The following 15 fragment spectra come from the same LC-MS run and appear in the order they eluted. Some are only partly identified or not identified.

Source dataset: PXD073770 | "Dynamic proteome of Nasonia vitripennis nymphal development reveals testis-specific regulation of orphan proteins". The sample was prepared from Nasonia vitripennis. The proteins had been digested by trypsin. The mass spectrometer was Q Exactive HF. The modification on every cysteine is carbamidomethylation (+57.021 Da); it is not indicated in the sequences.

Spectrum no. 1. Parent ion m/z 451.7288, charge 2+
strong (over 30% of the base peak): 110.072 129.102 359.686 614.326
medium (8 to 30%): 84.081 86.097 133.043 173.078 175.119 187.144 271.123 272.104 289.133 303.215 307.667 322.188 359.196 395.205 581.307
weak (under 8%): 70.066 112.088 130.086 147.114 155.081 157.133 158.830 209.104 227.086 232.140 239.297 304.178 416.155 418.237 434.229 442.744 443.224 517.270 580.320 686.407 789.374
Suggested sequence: CKPGVEGR
Confidence: 0.65
Other contenders: another sequence or form (0.35)
Fragment ions:
ion	m/z
y1	175.119
y2	232.140
y5	517.270
y6	614.326
y6^2	307.667
b2	289.133
b2-H2O	271.123
b2-NH3	272.104
a1	133.043
internal PG	155.081
immonium P	70.066
immonium K-NH3	84.081
immonium R-NH3	112.088

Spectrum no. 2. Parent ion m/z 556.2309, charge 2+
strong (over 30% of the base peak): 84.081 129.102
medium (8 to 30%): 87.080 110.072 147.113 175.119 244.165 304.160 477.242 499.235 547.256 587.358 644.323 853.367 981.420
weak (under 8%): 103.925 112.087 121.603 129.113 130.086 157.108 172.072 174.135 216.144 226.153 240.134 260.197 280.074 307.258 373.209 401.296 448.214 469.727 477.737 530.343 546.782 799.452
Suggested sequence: no reliable match

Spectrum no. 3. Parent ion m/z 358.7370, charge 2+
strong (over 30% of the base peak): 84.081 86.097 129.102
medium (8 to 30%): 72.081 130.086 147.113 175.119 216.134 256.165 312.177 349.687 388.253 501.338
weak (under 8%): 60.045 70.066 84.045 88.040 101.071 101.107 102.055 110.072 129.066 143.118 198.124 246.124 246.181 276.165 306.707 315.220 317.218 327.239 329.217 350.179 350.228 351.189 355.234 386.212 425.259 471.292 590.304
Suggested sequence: SKLAAVK
Confidence: 0.95
Molecular formula: C32H61N9O9
Monoisotopic mass: 715.4592 Da
Bond coverage: 6 of 6
Fragment ions:
ion	m/z
y1	147.113
y2	246.181
y3	317.218
y4	388.253
y5	501.338
y6^2	315.220
b2	216.134
b3	329.217
b5	471.292
y1-H2O	129.102
y1-NH3	130.086
y6-NH3^2	306.707
b2-H2O	198.124
a1	60.045
internal LAA	256.165
internal LAAV	355.234
immonium V	72.081
immonium K-NH3	84.081
immonium L/I	86.097
immonium K	101.107

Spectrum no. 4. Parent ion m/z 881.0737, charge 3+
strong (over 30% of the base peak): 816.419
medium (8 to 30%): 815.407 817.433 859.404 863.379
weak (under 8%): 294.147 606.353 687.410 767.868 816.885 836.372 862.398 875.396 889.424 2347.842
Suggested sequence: no peptide assigned

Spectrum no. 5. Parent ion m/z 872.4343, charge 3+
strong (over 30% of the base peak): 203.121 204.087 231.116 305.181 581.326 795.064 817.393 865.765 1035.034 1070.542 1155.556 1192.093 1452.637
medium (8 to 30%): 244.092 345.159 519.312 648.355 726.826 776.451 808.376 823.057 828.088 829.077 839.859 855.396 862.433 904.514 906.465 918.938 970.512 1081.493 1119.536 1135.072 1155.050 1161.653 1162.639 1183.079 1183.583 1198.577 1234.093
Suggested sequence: unknown

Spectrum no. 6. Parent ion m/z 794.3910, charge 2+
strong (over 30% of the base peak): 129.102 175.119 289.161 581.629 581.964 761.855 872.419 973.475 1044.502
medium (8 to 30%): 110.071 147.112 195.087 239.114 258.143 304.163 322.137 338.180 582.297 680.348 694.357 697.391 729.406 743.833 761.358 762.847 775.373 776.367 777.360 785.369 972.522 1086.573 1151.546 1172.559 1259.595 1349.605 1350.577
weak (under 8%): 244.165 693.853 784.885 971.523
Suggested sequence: SGLASGAATPGGPSSSGAR
Confidence: 0.90
Molecular formula: C63H106N22O26
Monoisotopic mass: 1586.7649 Da
Bond coverage: 8 of 18
Source protein: GABA-gated ion channel (LCCH3, D3UAF7)
Fragment ions:
ion	m/z
y1	175.119
y9	775.373
y10	872.419
y11	973.475
y12	1044.502
y14	1172.559
y15	1259.595
b3	258.143
parent-H2O^2	785.369

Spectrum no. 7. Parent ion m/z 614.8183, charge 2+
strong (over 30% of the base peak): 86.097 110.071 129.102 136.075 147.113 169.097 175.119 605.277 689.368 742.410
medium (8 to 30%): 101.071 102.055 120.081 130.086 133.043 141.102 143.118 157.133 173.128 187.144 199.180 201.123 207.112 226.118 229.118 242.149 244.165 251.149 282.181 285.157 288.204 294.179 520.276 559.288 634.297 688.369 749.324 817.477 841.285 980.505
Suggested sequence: no confident match

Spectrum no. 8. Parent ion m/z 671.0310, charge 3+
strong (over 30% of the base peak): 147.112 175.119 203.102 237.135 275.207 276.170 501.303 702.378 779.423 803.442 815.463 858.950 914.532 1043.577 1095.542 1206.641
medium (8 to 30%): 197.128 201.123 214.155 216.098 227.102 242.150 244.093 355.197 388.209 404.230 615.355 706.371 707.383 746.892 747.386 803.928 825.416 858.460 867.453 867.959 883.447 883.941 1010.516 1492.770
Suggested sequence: (-17.03)-QSAKAAQQAVEVSRATVQR
Confidence: 0.30
Other contenders: FKKPNSTEFSDAVTKALK (0.05); another sequence or form (0.65)
Another sequence also explains some of the peaks.
Fragment ions (best match):
ion	m/z
y1	175.119
b11	1095.542

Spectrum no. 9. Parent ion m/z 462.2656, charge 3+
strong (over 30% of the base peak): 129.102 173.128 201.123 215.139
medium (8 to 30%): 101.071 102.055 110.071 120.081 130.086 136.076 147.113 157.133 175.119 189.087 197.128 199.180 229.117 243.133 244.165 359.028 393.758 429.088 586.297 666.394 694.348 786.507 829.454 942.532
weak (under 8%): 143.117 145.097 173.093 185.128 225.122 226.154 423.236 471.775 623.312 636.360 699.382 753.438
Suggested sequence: TVELLYSHVVPK
Confidence: 0.90
Molecular formula: C65H105N15O18
Monoisotopic mass: 1383.7762 Da
Bond coverage: 6 of 11
Fragment ions:
ion	m/z
y1	147.113
y2	244.165
y6	666.394
y7	829.454
y8	942.532
y8^2	471.775
b2	201.123
y1-H2O	129.102
y1-NH3	130.086
y2-H2O	226.154
a2	173.128
internal VP	197.128
internal EL-CO	215.139
internal EL-H2O	225.122
internal VE	229.117
internal EL	243.133
internal SHVV	423.236
immonium E	102.055
immonium H	110.071
immonium Y	136.076

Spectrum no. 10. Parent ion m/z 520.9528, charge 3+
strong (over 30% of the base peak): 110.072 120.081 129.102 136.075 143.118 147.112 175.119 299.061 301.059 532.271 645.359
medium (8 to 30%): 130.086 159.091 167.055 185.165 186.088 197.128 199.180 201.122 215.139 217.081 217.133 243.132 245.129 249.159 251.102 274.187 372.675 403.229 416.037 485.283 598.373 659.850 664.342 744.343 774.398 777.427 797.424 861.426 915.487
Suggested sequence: unassigned

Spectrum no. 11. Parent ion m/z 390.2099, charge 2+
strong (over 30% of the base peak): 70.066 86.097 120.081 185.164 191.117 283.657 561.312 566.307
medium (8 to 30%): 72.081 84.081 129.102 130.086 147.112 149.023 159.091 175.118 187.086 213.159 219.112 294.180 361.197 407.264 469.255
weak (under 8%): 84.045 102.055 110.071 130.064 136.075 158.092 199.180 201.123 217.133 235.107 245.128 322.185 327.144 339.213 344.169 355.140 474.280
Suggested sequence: AFSGNRK
Confidence: 0.50
Other contenders: another sequence or form (0.50)
Fragment ions:
ion	m/z
y1	147.112
y4	474.280
y5	561.312
b2	219.112
y1-H2O	129.102
y1-NH3	130.086
a2	191.117
immonium K-NH3	84.081
immonium F	120.081

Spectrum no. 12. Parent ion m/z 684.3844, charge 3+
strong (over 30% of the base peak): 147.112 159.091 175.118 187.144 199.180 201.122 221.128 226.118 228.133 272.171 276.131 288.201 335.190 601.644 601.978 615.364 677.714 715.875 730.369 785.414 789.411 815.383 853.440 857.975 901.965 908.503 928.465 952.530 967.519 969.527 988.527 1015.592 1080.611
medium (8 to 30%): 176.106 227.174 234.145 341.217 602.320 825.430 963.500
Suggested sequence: unassigned

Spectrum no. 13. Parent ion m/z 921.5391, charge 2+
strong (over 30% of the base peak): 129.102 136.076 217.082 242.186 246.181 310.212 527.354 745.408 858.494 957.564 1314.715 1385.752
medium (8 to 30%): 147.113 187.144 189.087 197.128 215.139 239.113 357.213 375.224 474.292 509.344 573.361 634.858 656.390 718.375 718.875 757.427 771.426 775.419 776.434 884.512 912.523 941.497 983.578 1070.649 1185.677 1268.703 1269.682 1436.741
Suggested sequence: no confident match

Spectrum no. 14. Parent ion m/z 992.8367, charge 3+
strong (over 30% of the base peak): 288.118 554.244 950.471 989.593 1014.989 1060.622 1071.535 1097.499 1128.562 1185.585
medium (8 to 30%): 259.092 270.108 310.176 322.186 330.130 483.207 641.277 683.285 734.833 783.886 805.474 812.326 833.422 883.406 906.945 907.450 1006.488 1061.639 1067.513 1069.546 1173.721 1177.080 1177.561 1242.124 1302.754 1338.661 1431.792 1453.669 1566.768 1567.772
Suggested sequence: not identified

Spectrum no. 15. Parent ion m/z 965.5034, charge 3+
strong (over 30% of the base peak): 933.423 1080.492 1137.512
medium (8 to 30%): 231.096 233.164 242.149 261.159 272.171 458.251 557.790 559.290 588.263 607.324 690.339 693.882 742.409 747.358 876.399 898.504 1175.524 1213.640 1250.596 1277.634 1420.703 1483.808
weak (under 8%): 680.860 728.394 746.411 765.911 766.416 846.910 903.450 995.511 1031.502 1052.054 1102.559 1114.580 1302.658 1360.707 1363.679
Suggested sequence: no confident match
Seems to contain ions of: TELKQQGITDVFIGLIGFGEGMTWPR, 3+, precursor 965.17. Ions: b2 231.096, y2 272.171, y3 458.251, y5 690.339, b6 728.394, y6 747.358, y7 876.399, b8 898.504, y8 933.423, y9 1080.492, b10 1114.580, y10 1137.512, b11 1213.640, y11 1250.596, b12 1360.707, y12 1363.679, y13 1420.703